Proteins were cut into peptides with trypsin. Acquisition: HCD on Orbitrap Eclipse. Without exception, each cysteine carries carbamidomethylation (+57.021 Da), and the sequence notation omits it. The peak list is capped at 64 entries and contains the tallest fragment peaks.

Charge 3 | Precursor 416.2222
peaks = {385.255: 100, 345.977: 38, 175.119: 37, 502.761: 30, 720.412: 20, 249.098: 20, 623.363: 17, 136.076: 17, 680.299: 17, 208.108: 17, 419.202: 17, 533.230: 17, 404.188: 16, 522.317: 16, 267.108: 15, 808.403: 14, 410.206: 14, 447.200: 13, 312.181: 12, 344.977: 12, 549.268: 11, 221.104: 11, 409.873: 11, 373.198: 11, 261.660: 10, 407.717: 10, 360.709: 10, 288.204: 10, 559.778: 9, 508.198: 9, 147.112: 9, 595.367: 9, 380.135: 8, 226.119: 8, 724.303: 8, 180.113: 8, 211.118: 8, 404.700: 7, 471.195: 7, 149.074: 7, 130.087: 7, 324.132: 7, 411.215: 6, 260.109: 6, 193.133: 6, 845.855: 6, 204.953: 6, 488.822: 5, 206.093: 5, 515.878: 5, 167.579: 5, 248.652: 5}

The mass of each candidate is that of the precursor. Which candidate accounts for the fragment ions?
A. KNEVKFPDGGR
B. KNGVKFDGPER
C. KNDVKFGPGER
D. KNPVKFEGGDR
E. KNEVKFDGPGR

Pick D, KNPVKFEGGDR. Counting the matched b and y ions gives 4 for A, 3 for B, 3 for C, 7 for D and 3 for E.

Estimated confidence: confident, 99%
Fragment ions: y1 175.12, b2-NH3 226.12, y4 404.19, y7²⁺ 404.70, y9²⁺ 502.76, y5 533.23, y10²⁺ 559.78, y6 680.30